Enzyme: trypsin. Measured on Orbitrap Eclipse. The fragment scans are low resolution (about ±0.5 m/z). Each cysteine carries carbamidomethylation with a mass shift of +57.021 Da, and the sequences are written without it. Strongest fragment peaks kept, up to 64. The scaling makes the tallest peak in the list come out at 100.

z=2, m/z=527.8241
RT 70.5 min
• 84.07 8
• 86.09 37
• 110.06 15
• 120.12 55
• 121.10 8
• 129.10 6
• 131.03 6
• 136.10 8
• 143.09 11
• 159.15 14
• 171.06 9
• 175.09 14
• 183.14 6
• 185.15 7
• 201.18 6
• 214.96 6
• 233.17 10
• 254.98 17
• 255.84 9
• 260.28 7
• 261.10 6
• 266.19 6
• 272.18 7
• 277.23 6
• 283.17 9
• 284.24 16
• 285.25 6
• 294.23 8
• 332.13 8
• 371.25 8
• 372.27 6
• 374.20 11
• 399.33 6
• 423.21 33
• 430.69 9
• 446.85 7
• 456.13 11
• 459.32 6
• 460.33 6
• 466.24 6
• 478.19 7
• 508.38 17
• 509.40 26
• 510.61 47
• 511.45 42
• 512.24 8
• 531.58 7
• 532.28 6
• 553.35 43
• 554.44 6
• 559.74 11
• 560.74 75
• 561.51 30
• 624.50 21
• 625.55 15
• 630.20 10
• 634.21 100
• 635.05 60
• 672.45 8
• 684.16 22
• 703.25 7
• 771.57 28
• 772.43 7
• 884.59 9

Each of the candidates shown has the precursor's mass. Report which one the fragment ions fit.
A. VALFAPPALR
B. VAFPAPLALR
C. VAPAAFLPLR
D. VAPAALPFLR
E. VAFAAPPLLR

Pick A, VALFAPPALR. The number of matched b and y ions is 10 for A, 5 for B, 4 for C, 5 for D and 5 for E.

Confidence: 0.99
Peak labels:
86.09	immonium L/I
120.12	immonium F
143.09	a(2)
171.06	b(2)
175.09	y(1)
266.19	b(3)-18
277.23	y(5)^2
284.24	b(3)
456.13	y(4)
553.35	y(5)
554.44	y(5) isotope
624.50	y(6)
771.57	y(7)
772.43	y(7) isotope
884.59	y(8)